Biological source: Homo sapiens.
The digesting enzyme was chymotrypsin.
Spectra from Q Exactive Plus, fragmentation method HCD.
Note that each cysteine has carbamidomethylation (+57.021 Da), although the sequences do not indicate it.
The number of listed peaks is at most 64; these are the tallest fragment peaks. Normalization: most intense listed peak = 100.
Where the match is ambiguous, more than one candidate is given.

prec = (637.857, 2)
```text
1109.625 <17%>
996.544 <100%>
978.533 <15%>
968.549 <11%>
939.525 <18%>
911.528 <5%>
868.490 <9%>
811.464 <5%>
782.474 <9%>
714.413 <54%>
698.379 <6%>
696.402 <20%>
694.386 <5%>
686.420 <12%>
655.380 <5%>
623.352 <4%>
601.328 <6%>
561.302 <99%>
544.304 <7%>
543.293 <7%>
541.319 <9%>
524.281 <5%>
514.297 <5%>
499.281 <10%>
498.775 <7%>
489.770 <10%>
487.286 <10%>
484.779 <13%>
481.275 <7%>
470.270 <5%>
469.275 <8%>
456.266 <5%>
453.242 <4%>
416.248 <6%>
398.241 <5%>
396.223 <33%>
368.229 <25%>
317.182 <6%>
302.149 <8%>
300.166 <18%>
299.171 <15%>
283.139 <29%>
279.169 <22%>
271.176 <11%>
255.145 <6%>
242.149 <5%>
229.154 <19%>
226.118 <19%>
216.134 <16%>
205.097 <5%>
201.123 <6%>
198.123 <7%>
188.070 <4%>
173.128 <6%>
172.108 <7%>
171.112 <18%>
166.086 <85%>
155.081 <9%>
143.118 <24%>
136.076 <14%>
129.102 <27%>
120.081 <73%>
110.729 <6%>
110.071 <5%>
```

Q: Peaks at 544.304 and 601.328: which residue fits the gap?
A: Spacing 57.024 -> glycine (G), residue mass 57.021.

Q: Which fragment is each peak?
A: 166.086 [y(1)] | 279.169 [y(2)] | 561.302 [y(6)] | 216.134 [b(2)] | 317.182 [b(3)] | 416.248 [b(4)] | 487.286 [b(5)] | 544.304 [b(6)] | 601.328 [b(7)] | 714.413 [b(8)] | 811.464 [b(9)] | 868.490 [b(10)] | 939.525 [b(11)] | 470.270 [b(11)²⁺] | 996.544 [b(12)] | 498.775 [b(12)²⁺] | 1109.625 [b(13)] | 198.123 [b(2)-H2O] | 299.171 [b(3)-H2O] | 398.241 [b(4)-H2O] | 469.275 [b(5)-H2O] | 696.402 [b(8)-H2O] | 978.533 [b(12)-H2O] | 489.770 [b(12)-H2O²⁺] | 686.420 [a(8)] | 911.528 [a(11)] | 968.549 [a(12)] | 143.118 [internal VA-CO] | 155.081 [internal PG] | 171.112 [internal VA] | 173.128 [internal TV-CO] | 201.123 [internal TV] | 226.118 [internal PGA] | 242.149 [internal AGL] | 283.139 [internal PGAG] | 396.223 [internal PGAGL] | 120.081 [immonium F]

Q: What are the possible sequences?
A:
- SKTVAGGLPGAGLF, probability 0.99

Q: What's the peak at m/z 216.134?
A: m/z 216.134 is assigned as b(2), that is, the first 2 residues (SK), charge 1+.

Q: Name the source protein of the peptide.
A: Ryanodine receptor 2 (RYR2, Q92736), residues 1315 to 1328.

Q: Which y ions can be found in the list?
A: y1, y2 and y6.